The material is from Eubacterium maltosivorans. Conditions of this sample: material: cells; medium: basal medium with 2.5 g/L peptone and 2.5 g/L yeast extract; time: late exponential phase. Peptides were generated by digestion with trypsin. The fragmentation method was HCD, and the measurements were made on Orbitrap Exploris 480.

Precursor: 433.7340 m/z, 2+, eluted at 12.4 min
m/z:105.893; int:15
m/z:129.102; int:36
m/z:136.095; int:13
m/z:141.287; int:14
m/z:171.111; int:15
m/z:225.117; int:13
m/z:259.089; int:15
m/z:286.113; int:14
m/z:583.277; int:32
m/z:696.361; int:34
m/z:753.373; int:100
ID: IGLYEGSK
Est. probability: 90%
PTMs: none; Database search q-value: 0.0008; Measured neutral mass: 865.453 Da; Residues the ladder does not order: Y4-K8
Ion assignments:
ion	m/z
y5	583.277
y6	696.361
y7	753.373
b2	171.111
y1-H2O	129.102